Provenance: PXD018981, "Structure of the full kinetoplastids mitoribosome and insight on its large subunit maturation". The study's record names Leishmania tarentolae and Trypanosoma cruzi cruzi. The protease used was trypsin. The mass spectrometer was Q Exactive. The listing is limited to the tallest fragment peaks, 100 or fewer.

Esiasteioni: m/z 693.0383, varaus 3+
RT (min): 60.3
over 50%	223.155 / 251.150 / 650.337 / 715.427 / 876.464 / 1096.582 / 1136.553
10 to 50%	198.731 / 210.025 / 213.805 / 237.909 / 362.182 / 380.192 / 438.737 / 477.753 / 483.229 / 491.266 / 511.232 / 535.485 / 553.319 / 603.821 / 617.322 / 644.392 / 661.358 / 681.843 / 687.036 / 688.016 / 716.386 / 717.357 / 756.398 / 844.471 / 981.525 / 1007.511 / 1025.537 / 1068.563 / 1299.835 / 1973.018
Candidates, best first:
1. LNRDGTVPTAAHEAPLMRK, probable, 90%
Molecular formula: C88H149N29O27S; Theoretical neutral mass: 2076.0898 Da; Error: +1.6 ppm; Matched intensity: 43%
Peak labels: b9^2 at 477.753; y8^2 at 491.266; y11-H2O^2 at 603.821; b12^2 at 617.322; y5 at 644.392; y12^2 at 661.358; b13^2 at 681.843; precursor-H2O^3 at 687.036; y6 at 715.427; b14^2 at 717.357; b7 at 756.398; y7 at 844.471; y8 at 981.525; b10-H2O at 1007.511; b10 at 1025.537; b11 at 1096.582
Apparently also in the isolation window: HLEMPPEHQLR, charge 2, m/z 693.85; its peaks: b2 at 251.150; b3 at 380.192; b4 at 511.232; y4 at 553.319; y7 at 876.464; y9 at 1136.553